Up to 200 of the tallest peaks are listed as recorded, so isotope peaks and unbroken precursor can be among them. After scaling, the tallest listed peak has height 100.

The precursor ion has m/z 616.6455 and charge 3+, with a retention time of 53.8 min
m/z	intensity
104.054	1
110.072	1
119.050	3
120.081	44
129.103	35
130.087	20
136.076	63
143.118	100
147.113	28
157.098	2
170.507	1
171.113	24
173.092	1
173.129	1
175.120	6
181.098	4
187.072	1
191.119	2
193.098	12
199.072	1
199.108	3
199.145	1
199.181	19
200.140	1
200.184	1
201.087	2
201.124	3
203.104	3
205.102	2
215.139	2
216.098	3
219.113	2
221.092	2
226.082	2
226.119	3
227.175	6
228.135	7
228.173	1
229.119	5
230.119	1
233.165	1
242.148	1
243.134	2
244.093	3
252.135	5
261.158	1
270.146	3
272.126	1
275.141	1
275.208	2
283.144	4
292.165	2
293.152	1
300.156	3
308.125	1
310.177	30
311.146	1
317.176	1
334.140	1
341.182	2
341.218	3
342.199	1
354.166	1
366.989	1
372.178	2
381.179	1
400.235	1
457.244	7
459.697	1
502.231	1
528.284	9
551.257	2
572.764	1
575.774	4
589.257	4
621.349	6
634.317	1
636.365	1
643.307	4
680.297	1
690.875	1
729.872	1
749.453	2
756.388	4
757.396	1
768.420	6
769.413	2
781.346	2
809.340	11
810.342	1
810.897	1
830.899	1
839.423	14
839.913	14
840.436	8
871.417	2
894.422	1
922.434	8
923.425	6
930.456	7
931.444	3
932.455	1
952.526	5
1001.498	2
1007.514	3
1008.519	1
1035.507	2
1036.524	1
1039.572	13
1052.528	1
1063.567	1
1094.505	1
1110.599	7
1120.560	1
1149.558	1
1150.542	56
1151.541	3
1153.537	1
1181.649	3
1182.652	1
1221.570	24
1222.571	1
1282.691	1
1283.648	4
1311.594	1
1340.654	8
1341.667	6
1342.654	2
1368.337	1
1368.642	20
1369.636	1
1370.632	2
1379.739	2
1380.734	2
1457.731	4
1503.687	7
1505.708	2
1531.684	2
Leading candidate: AVGYSSREEIIDAFYK (confidence 99%)
PTMs: none; Bond coverage: 10 of 15; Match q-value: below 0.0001; Source protein: DNA-directed RNA polymerase subunit beta (rpoB, A0A0B7GX19); Location: 213-228
Labelled peaks:
m/z 143.12: a2
m/z 136.08: Y immonium
m/z 120.08: F immonium
m/z 129.10: y1-H2O
m/z 310.18: y2
m/z 147.11: y1
m/z 171.11: b2
m/z 130.09: y1-NH3
m/z 199.18: internal II-CO
m/z 839.42: y14²⁺
m/z 193.10: internal GY-CO
m/z 528.28: y4
m/z 228.14: b3
m/z 457.24: y3
m/z 227.18: internal II
m/z 229.12: internal ID
m/z 643.31: y5
m/z 756.39: y6
m/z 1283.65: y10
m/z 1457.73: y12
m/z 300.16: internal IDA
m/z 201.12: internal ID-CO
m/z 219.11: internal AF
m/z 292.17: y2-H2O
m/z 191.12: internal AF-CO
m/z 243.13: internal EI
m/z 157.10: internal VG
m/z 221.09: internal GY
m/z 372.18: internal EEI
m/z 215.14: internal EI-CO
m/z 200.14: a3
m/z 810.90: y13²⁺
m/z 334.14: internal DAF
m/z 830.90: y14-NH3²⁺
m/z 200.18: internal II-CO+i
m/z 187.07: internal DA
m/z 293.15: y2-NH3
m/z 308.13: internal GYS
m/z 354.17: internal EEI-H2O
m/z 757.40: y6+i

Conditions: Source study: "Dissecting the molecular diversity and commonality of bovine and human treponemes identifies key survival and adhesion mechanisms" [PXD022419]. Sample conditions: material: cell pellet. Proteins were digested with trypsin. Mass spectrometer: Q Exactive.